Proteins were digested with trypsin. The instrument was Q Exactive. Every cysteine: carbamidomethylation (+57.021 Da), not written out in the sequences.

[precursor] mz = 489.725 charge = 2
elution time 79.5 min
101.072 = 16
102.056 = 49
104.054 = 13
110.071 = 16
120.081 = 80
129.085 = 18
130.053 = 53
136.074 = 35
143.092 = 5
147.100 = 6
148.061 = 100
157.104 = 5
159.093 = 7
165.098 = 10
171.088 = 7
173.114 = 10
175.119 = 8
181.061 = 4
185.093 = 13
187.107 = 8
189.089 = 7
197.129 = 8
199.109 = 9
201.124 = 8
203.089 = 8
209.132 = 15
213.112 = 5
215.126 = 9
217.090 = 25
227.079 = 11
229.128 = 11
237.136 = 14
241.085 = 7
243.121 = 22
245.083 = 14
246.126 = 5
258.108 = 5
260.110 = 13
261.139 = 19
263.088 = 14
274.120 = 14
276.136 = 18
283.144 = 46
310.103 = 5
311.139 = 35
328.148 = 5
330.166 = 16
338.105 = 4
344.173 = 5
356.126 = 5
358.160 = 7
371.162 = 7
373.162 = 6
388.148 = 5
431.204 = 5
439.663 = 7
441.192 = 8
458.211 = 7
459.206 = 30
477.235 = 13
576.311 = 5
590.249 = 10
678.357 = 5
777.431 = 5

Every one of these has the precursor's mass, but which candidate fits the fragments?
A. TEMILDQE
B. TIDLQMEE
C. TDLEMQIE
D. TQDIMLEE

Choice C (TDLEMQIE).

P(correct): 0.95
Peaks accounted for: 101.072 (imm. Q), 102.056 (imm. E), 104.054 (imm. M), 148.061 (y1), 189.089 (a2), 330.166 (b3), 441.192 (b4-H2O), 459.206 (b4), 590.249 (b5)